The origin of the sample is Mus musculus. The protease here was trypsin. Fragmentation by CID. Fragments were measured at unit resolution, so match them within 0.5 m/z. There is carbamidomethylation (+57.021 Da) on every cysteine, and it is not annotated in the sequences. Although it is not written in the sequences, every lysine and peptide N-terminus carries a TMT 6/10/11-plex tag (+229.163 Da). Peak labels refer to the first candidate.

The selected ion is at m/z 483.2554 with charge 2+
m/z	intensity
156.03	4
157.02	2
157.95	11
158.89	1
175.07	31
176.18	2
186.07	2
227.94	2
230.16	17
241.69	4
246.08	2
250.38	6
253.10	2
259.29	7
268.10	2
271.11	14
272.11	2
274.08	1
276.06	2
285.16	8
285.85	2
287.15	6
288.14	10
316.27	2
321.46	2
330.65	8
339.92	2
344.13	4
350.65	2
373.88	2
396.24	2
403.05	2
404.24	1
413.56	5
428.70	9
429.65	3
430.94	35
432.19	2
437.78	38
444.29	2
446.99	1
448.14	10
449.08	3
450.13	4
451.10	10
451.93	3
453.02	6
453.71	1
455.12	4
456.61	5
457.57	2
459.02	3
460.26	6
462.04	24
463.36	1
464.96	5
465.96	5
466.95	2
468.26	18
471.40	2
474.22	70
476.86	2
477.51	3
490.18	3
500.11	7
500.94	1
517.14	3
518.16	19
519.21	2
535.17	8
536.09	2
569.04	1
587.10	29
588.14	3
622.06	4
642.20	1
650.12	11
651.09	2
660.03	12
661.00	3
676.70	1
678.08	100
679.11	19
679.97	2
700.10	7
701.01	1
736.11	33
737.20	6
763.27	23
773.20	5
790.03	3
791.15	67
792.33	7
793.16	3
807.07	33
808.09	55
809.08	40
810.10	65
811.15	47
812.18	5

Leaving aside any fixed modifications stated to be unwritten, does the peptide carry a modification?
Nope.

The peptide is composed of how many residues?
Residue count: 7.

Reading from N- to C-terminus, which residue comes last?
Arginine, symbol R.

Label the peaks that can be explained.
y1 +R	175.07
y2 +L	288.14
y3 +C	448.14
y4 +S	535.17
y5 +S	622.06
b1 +G	287.15
b2 +G	344.13
b3 +S	430.94
b4 +S	518.16
b5 +C	678.08
b6 +L	791.15
y1-NH3	157.95
y2-NH3	271.11
y4-H2O	517.14
b4-H2O	500.11
b5-H2O	660.03
b6-H2O	773.20
a5	650.12
a6	763.27
p-H2O(2+)	474.22
y3 M+1	449.08
b4-H2O M+1	500.94
b4 M+1	519.21
y4 M+1	536.09
b5-H2O M+1	661.00
b6 M+1	792.33

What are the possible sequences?
- GGSSCLR 99%

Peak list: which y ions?
y1, y2, y3, y4 and y5.